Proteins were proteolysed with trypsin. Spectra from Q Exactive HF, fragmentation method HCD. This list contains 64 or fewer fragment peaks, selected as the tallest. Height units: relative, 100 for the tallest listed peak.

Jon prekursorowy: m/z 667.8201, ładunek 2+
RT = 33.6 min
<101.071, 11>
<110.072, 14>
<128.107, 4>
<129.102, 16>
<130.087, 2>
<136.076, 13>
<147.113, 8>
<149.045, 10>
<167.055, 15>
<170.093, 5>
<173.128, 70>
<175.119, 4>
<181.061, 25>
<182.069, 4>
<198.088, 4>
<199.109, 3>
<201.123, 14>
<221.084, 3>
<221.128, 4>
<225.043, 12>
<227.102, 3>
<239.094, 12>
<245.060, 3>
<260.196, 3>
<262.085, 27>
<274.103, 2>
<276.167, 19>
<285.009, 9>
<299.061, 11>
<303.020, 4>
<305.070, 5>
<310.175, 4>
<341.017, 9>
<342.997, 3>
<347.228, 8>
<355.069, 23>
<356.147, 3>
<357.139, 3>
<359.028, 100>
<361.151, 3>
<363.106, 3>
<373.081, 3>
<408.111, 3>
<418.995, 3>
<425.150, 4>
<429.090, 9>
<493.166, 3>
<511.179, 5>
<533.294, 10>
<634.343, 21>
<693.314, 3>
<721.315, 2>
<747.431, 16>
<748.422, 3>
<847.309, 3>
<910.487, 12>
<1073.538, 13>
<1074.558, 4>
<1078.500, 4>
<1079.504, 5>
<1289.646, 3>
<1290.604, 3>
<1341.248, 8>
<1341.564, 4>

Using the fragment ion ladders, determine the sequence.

Given a precursor m/z of 667.8201 and a charge of 2+, the neutral mass equals 1333.626 Da.

We read the y series from the C-terminus, starting from water plus a proton (19.018):
y1 147.113: +128.095 = K
y2 260.196: +113.083 = L/I
y3 347.228: +87.032 = S
y 533.294: +186.066 = tentatively W, or A + D, or E + G, order unknown
y 634.343: +101.049 = T
y 747.431: +113.088 = L/I
y 910.487: +163.056 = Y
y 1073.538: +163.051 = Y
Interval from the last y ion to the full peptide (MH+): 261.09 = tentatively C(+57.02) + T, or F + N, or M(+15.99) + N, order unknown

Reading the b ions from the N-terminus, with a proton (1.007) as the start:
b2 262.085: +261.078 = tentatively C(+57.02) + T, or M(+15.99) + N, order unknown
b3 425.150: +163.065 = Y

Partial sequence: <261.078>YYLT<186.066>SLK. L = Leu or Ile.

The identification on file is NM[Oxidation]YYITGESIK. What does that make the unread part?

NM[Oxidation] accounts for the 261.078 gap (calc. 261.078).
GE accounts for the 186.066 gap (calc. 186.064).
The whole peptide comes to 1333.622 Da, against 1333.626 measured.

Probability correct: 99%
Interpreted peaks: {"147.11": "y_1", "260.20": "y_2", "347.23": "y_3", "533.29": "y_5", "634.34": "y_6", "747.43": "y_7", "910.49": "y_8", "1073.54": "y_9", "262.09": "b_2", "425.15": "b_3", "129.10": "y_1-18", "130.09": "y_1-17", "198.09": "b_2-64", "245.06": "b_2-17", "361.15": "b_3-64", "274.10": "int. GES", "136.08": "imm. Y"}